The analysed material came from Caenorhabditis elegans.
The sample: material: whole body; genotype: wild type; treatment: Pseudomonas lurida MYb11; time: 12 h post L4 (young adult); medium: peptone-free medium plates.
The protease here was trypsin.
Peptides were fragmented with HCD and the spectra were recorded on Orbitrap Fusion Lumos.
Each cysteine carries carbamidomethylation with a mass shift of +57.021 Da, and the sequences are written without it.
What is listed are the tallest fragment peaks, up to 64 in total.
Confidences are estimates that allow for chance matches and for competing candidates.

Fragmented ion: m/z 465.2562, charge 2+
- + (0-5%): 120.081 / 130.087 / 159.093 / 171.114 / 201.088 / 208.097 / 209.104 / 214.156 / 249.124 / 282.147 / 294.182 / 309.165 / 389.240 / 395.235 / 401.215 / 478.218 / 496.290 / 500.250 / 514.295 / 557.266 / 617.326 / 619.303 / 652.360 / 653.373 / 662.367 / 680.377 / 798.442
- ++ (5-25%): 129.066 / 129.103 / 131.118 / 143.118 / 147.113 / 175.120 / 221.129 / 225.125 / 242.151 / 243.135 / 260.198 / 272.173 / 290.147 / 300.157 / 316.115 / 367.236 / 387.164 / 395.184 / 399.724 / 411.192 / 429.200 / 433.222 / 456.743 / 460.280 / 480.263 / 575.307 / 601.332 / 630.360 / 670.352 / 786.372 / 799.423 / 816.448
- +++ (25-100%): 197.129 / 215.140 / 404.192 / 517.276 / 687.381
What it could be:
  EIGLLNDR: firm, 99%
Chemical formula: C39H68N12O14
Monoisotopic mass: 928.4978 Da
Error: +0.1 ppm
Bond coverage: 6 of 7
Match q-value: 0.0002
Observed mass: 928.498 Da
Fragment annotation:
ion	m/z
internal IG-CO	143.12
internal IG	171.11
y(1)	175.12
a(2)	215.14
b(2)-H2O	225.13
b(2)	243.14
b(3)-H2O	282.15
y(2)	290.15
b(3)	300.16
y(3)-NH3	387.16
b(4)-H2O	395.24
y(3)	404.19
prec-NH3(2+)	456.74
y(4)-NH3	500.25
y(4)	517.28
y(5)	630.36
y(6)-NH3	670.35
y(6)	687.38
Another precursor seems to contribute: IQLDAELK (2+, m/z 465.27): y(1) 147.11, b(2) 242.15, y(2) 260.20, y(3) 389.24, y(4) 460.28, y(5) 575.31, y(7) 816.45